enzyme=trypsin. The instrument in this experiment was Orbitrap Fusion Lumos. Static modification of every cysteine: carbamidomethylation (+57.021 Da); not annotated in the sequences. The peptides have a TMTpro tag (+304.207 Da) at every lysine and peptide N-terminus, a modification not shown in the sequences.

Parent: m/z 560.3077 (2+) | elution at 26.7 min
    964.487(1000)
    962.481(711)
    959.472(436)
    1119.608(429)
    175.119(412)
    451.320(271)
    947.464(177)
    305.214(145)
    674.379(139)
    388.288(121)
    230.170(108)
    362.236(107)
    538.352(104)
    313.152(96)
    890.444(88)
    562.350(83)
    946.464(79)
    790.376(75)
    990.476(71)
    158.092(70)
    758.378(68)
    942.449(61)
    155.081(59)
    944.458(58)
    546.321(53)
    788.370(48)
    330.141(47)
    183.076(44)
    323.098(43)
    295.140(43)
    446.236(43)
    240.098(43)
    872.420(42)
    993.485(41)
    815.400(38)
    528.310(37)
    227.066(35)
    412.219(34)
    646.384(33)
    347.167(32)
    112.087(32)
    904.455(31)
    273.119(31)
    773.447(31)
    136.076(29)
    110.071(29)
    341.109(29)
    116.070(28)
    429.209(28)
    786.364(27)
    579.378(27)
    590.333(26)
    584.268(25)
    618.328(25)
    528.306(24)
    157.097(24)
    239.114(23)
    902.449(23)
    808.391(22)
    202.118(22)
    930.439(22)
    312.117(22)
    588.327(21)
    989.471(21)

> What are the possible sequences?
1. GPSQVGDR	99%

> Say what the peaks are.
y1 = 175.12, y3 = 347.17, y4 = 446.24, y7 = 758.38, b1 = 362.24, b3 = 546.32, b4 = 674.38, b5 = 773.45, y1-NH3 = 158.09, y2-NH3 = 273.12, y3-NH3 = 330.14, y4-NH3 = 429.21, b3-H2O = 528.31, a4 = 646.38, precursor = 1119.61, immonium R-NH3 = 112.09, tag ion = 305.21

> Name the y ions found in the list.
y1, y3, y4 and y7.